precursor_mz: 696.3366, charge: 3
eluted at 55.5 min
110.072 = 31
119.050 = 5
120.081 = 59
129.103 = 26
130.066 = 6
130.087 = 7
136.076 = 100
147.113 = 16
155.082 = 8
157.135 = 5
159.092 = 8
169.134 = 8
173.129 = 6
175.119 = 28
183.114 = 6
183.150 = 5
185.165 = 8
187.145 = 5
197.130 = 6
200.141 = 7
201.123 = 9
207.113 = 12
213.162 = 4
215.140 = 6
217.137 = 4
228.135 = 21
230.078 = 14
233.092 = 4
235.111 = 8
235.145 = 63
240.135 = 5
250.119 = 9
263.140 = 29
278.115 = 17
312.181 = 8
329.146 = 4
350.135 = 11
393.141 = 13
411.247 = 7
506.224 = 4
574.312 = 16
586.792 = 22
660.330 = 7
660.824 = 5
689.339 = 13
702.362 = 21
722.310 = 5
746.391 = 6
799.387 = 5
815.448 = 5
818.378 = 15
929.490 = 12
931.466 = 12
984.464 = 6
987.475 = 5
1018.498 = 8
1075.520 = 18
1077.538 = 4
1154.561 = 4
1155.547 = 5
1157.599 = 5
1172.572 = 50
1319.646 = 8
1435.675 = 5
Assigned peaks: 136.076 is Y immonium | 235.145 is a(2) | 120.081 is F immonium | 1172.572 is y(10) | 110.072 is H immonium | 263.140 is b(2) | 175.119 is y(1) | 586.792 is y(10)++ | 228.135 is internal IN | 1075.520 is y(9) | 278.115 is internal NY | 574.312 is y(4) | 818.378 is y(6) | 393.141 is internal NYD | 689.339 is y(5) | 931.466 is y(7) | 201.123 is internal SL | 250.119 is internal NY-CO | 312.181 is y(2) | 185.165 is internal VI-CO | 1319.646 is y(11) | 1018.498 is y(8) | 155.082 is internal PG | 411.247 is y(3) | 660.330 is y(11)++ | 200.141 is internal IN-CO | 173.129 is internal SL-CO | 183.114 is internal SL-H2O | 1155.547 is y(10)-NH3 | 506.224 is internal INYD | 213.162 is internal VI | 1154.561 is y(10)-H2O
Match: YVINYDFPGSLEDYVHR 99%
Mods: none; Elemental formula: C97H135N23O29; Error: +4.0 ppm; Bond coverage: 12 of 16; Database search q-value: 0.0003; Residues the ladder does not order: Y1-V2, I3-D6
Probably mixed in: SFDINLPAEMVR (2+, m/z 696.35): 350.135 is b(3) | 702.362 is y(6) | 815.448 is y(7) | 929.490 is y(8) | 987.475 is b(9) | 1157.599 is y(10)

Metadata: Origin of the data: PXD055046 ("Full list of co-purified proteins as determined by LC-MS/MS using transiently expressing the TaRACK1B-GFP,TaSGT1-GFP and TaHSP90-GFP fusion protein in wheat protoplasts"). Sample: Triticum aestivum. Sample details: material: protoplasts; genotype: transient expression of TaSGT1-GFP; treatment: bait TaSGT1-GFP; time: 16 h after transfection; extract: immunoprecipitation eluate. The sample was digested using trypsin. Frag. method: HCD.